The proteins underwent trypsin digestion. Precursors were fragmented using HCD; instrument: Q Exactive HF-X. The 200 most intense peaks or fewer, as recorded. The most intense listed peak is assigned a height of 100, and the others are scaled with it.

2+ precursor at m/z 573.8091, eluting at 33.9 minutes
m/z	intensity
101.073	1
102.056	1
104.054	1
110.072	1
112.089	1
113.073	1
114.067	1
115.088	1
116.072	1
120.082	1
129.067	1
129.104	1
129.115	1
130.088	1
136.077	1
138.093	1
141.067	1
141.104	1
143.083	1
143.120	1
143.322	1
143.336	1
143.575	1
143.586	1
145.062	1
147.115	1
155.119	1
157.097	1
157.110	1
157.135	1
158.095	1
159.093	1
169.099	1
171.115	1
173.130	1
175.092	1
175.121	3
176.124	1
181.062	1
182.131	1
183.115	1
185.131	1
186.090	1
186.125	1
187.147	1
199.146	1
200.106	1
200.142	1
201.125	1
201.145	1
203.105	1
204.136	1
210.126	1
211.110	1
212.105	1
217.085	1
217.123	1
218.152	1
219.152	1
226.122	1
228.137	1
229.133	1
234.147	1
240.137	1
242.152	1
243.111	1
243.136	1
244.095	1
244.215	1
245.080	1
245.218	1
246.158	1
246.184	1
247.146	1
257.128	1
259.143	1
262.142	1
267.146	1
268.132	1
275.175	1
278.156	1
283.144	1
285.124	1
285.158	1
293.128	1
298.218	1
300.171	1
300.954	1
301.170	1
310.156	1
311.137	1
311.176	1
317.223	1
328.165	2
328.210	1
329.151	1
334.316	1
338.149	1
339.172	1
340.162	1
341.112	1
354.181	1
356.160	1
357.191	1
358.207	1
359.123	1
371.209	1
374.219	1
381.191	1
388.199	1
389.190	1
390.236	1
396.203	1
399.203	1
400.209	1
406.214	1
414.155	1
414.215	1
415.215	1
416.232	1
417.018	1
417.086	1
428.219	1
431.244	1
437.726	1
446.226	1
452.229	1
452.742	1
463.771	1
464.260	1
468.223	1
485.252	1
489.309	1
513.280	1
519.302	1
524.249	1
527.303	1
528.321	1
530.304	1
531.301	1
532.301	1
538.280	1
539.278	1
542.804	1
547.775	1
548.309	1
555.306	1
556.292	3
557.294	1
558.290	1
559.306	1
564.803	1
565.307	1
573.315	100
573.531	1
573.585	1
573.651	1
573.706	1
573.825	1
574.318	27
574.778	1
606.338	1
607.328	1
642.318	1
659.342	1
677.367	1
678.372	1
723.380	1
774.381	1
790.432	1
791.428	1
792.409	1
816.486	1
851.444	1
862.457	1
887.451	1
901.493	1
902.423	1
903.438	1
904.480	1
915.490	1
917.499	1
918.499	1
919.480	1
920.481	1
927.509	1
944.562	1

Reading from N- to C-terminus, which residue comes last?
K, lysine.

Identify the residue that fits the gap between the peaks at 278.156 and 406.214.
The residue mass of glutamine (Q) is 128.059, which matches the gap of 128.058.

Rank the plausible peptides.
QVGANASLQMK - very high

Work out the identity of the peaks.
a1 (101.073); imm. M (104.054); y1-H2O (129.104); y1-NH3 (130.088); y1 (147.115); a2 (200.142); a2 13C (201.145); b2-H2O (210.126); b2-NH3 (211.110); b2 (228.137); b3-H2O (267.146); b3-NH3 (268.132); y2 (278.156); b3 (285.158); b4-NH3 (339.172); y3-NH3 (389.190); y7 2+ (396.203); y3 (406.214); b5-H2O (452.229); y4 (519.302); b6-NH3 (524.249); precursor-H2O 2+ (564.803); precursor-H2O 2+ 13C (565.307); y5 (606.338); y6 (677.367); y6 13C (678.372); b8-H2O (723.380); y7-NH3 (774.381); y7 (791.428); b9-H2O (851.444); y8 (862.457); y9 (919.480); y9 13C (920.481)

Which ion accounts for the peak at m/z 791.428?
You are looking at y7 at m/z 791.428, which corresponds to the last 7 residues (NASLQMK), charge 1+.

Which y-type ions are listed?
y1, y2, y3, y4, y5, y6, y7, y8 and y9.